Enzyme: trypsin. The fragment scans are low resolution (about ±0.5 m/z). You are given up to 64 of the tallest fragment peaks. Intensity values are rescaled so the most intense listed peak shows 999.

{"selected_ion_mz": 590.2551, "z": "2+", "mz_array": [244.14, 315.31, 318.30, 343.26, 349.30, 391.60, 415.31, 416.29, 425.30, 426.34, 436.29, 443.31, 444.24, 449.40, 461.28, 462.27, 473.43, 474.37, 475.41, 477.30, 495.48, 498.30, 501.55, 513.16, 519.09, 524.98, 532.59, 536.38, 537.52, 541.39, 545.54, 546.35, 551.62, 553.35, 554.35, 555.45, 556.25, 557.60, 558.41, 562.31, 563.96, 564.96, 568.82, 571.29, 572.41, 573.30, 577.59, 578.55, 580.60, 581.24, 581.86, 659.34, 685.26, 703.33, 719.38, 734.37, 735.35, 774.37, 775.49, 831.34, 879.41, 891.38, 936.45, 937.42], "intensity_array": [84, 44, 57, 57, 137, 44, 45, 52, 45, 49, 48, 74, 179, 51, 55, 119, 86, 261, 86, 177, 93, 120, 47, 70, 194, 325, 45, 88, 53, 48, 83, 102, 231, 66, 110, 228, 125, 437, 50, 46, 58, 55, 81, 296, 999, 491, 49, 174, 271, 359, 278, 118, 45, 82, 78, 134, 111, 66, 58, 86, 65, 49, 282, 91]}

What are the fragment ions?
349.30 (y3 +SSR), 477.30 (y4 +Q), 719.38 (y6 +EI), 879.41 (y7 +C(cam)), 936.45 (y8 +G), 244.14 (b2 +DQ), 461.28 (b4 +GC(cam)), 703.33 (b6 +EI), 831.34 (b7 +Q), 443.31 (b4-H2O), 444.24 (b4-NH3), 685.26 (b6-H2O), 562.31 (a5), 581.24 (parent-H2O^2), 937.42 (y8+i)

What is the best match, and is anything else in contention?
1. DQGC(cam)EIQSSR (confidence 99%)

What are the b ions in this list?
b2, b4, b6 and b7.